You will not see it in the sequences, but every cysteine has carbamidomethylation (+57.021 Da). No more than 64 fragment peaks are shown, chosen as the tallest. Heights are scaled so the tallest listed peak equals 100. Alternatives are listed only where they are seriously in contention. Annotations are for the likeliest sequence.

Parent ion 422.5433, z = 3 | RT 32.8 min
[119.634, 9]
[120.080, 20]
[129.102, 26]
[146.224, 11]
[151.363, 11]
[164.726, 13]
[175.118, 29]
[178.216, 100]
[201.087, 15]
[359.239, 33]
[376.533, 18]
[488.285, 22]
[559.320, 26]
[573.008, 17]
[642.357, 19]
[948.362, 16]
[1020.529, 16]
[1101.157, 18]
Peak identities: 359.239 y3; 175.118 y1; 559.320 y5; 488.285 y4; 642.357 y6-CH4SO
Ranking:
* ESTK(+114.04)M(+15.99)AEAIR | probable, 90%
Modifications: a diglycine remnant of ubiquitin on K4 and oxidation on M5 | Elemental formula: C50H88N16O20S | Mass error: -0.1 ppm | Bond coverage: 4 of 9 | Protein's organism: Homo sapiens | Order not fixed by the main ion series: E1-M5, A8-I9

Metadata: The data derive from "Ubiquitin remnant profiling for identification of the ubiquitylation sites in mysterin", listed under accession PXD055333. Source organism: Homo sapiens. Proteolysis was carried out with trypsin. Instrument used: Orbitrap Fusion Lumos. Fragmentation used: HCD.